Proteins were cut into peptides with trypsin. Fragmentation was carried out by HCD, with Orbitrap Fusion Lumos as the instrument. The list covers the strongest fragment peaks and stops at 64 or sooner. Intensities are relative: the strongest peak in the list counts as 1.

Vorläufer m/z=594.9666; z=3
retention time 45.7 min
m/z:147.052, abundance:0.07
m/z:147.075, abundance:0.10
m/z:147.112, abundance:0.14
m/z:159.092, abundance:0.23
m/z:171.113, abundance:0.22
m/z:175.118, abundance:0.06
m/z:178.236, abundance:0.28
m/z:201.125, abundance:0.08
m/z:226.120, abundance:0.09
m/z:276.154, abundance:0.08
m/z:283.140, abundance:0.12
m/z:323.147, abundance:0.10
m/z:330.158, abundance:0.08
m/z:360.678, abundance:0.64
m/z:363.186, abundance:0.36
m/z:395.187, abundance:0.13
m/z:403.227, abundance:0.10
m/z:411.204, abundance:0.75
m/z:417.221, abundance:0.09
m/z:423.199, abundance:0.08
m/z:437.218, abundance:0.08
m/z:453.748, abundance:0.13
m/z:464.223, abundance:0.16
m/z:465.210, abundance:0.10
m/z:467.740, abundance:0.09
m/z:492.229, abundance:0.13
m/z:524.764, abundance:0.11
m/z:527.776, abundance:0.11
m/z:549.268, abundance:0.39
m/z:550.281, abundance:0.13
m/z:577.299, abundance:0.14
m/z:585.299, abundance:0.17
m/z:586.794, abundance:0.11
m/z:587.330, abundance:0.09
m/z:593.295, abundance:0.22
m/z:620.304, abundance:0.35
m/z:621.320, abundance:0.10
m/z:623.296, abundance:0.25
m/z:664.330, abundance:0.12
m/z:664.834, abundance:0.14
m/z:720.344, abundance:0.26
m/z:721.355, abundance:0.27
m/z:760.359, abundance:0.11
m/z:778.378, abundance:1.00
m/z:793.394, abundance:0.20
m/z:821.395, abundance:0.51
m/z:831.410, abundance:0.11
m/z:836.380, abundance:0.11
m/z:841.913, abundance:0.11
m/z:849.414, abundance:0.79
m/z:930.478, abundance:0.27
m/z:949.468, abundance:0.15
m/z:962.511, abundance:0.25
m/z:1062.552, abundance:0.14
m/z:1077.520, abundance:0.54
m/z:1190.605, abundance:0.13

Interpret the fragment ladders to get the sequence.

The precursor's neutral mass is 1781.878 Da, given m/z 594.9666 and charge 3+.

Take water plus a proton (19.018) as the start and read the y series from the C-terminus:
y1 147.112: +128.094 = K
y2 276.154: +129.042 = E
y3 363.186: +87.032 = S
y4 549.268: +186.082 = W
y5 620.304: +71.036 = A
y6 721.355: +101.051 = T
y7 778.378: +57.023 = G
y8 849.414: +71.036 = A
y9 962.511: +113.097 = L/I
y10 1077.520: +115.009 = D
y11 1190.605: +113.085 = L/I
From the last y ion to the intact peptide (MH+): 592.28 = a stretch of undetermined residues

b ladder, read from the N-terminal end, beginning with a proton (1.007):
b 821.395: +820.388 = a stretch of undetermined residues
b 1062.552: +241.157 = a gap that could be L/I + Q

Together the steps give <592.28>LDLAGTAWSEK, with each open stretch written as its mass. Mass does not tell L from I, so L stands for either.

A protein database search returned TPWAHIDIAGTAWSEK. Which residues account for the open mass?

592.28 Da is TPWAH, whose residues add up to 592.276.
Total: 1781.874 Da calculated, 1781.878 Da from the precursor.

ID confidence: very strong, 99%
Labelled peaks:
147.112: y1
159.092: W immonium
171.113: a2
276.154: y2
363.186: y3
411.204: b7 2+
437.218: int AHID
467.740: b8 2+
549.268: y4
586.794: y11-H2O 2+
620.304: y5
664.330: y12 2+
664.834: y12 2+ 13C
720.344: int PWAHID
721.355: y6
760.359: y7-H2O
778.378: y7
821.395: b7
831.410: y8-H2O
849.414: y8
962.511: y9
1062.552: b10
1077.520: y10
1190.605: y11